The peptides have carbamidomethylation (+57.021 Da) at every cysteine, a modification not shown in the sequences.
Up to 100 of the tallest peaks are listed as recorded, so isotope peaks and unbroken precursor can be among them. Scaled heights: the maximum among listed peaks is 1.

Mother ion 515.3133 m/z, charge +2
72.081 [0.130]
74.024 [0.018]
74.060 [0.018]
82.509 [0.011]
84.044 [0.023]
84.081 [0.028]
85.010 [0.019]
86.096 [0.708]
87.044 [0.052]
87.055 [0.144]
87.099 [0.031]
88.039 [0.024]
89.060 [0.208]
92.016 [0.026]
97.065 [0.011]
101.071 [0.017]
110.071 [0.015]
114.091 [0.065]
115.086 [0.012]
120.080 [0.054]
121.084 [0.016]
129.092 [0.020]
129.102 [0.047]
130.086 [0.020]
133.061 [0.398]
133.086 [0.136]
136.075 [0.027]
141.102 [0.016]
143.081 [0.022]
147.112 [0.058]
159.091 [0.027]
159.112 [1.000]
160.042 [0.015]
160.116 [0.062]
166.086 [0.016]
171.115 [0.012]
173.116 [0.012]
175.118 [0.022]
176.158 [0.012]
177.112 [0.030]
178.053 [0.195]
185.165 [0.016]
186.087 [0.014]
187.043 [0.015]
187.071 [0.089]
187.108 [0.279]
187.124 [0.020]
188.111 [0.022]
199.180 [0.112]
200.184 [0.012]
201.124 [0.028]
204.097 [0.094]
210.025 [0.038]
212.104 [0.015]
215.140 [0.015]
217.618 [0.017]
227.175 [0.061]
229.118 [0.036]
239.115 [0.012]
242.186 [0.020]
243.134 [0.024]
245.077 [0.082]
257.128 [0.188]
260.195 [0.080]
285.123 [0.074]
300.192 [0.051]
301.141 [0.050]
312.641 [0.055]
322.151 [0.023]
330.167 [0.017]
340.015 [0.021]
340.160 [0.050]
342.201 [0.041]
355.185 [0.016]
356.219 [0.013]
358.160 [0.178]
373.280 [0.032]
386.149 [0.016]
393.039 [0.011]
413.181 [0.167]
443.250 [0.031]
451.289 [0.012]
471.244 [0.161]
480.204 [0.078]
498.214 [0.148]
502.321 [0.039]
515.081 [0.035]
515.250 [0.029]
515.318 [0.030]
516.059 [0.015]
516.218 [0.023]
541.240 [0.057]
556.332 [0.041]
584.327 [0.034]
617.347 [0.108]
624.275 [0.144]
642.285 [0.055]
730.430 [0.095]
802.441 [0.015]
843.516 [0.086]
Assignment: SVLLDEILK - confident
Mods: none
Formula: C47H84N10O15
Calculated mass: 1028.6118 Da
Matched intensity: 47%
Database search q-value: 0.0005
Taxon: Mus musculus
Measured neutral mass: 1028.612 Da
Order not fixed by the main ion series: S1-V2
Annotated peaks: 72.081 is V immonium | 84.044 is E-H2O immonium | 84.081 is K-NH3 immonium | 86.096 is L/I immonium | 87.099 is L/I immonium 13C | 88.039 is D immonium | 129.102 is y1-H2O | 130.086 is y1-NH3 | 147.112 is y1 | 159.112 is a2 | 160.116 is a2 13C | 187.108 is b2 | 188.111 is b2 13C | 242.186 is y2-H2O | 260.195 is y2 | 300.192 is b3 | 342.201 is internal-LLD | 356.219 is internal-EIL | 358.160 is internal-LDE | 373.280 is y3 | 471.244 is internal-LLDE | 502.321 is y4 | 617.347 is y5 | 730.430 is y6 | 843.516 is y7

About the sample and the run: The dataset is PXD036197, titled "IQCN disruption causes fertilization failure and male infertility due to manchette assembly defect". This sample is of Mus musculus origin. Recorded for this sample: strain: C57BL/6J; material: testis; time: 8 weeks of age; extract: calmodulin immunoprecipitation eluate. Digestion protease: trypsin. Spectra from Q Exactive HF. Where isotope peaks gave a fragment's charge, it was converted to its singly charged m/z.